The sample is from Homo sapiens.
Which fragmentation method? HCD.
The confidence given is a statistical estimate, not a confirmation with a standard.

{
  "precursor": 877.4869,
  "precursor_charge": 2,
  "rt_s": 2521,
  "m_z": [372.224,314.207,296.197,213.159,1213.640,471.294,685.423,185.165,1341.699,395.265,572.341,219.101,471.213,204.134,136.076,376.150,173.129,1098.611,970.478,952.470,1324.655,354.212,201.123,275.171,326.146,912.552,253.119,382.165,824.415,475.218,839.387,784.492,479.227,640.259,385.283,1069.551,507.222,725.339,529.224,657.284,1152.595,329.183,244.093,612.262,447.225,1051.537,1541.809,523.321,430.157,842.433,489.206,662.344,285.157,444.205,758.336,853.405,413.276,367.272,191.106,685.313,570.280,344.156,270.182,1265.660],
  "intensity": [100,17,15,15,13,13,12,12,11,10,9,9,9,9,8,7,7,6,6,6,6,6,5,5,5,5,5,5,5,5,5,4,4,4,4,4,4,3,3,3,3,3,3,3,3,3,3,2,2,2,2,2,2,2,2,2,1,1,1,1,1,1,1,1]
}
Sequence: IVTVQDGQ(+0.98)QVLTVPAGK (prob. 0.98)
PTMs: deamidation on Q8
Elemental formula: C77H132N20O26
Calculated monoisotopic mass: 1752.9622 Da
Error: -1.7 ppm
Backbone bonds with an ion: 13 of 16
From protein: GA-binding protein subunit beta-2 (GABPB2, Q8TAK5)
Species: Homo sapiens
Precursor neutral mass: 1752.959 Da
Residues the ladder does not order: I1-V2, G7-Q8, G16-K17
Fragment annotation: 173.129 int VT-CO | 185.165 a2+ | 201.123 int VT | 204.134 y2+ | 213.159 b2+ | 244.093 int QD | 275.171 y3+ | 296.197 b3-H2O+ | 314.207 b3+ | 329.183 int TVQ | 354.212 y4-H2O+ | 372.224 y4+ | 385.283 a4+ | 395.265 b4-H2O+ | 413.276 b4+ | 430.157 int QDGQ(+0.98) | 471.294 y5+ | 523.321 b5-H2O+ | 572.341 y6+ | 662.344 y13-H2O++ | 685.423 y7+ | 784.492 y8+ | 824.415 b8-H2O+ | 912.552 y9+ | 952.470 b9-H2O+ | 970.478 b9+ | 1051.537 b10-H2O+ | 1069.551 b10+ | 1098.611 y11+ | 1213.640 y12+ | 1341.699 y13+ | 1541.809 y15+